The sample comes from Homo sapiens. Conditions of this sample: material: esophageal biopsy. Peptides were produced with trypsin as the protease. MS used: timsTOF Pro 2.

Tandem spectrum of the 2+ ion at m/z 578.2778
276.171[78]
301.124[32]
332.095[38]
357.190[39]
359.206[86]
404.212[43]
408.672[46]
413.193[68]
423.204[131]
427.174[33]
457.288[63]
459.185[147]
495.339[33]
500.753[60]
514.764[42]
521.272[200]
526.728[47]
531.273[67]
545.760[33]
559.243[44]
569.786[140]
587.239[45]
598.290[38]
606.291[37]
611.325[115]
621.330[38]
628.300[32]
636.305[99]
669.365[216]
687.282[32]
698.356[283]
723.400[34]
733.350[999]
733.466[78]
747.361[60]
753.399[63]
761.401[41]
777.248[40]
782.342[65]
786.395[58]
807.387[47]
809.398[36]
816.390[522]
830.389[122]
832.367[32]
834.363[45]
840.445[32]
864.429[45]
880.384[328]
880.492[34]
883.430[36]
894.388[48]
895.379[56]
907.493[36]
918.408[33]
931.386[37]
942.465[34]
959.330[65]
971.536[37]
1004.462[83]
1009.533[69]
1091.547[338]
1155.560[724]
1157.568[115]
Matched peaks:
- b2, 276.171
- b3-CH4SO, 359.206
- b3, 423.204
- y4, 521.272
- y5, 636.305
- y6, 733.350
- y7-CH4SO, 816.390
- b7-CH4SO, 832.367
- y7, 880.384
Top candidate: FKM[Oxidation]PDM[Oxidation]NIK
Estimated confidence: very high
Not ruled out: nothing close
Chemical formula: C50H82N12O15S2
Calculated monoisotopic mass: 1154.5464 Da
Precursor mass error: -4.6 ppm
Explained intensity: 36%
Bonds covered: 4 of 8
Protein match: Neuroblast differentiation-associated protein AHNAK (AHNAK, Q09666)
Residues: 3531-3539
Taxon: Homo sapiens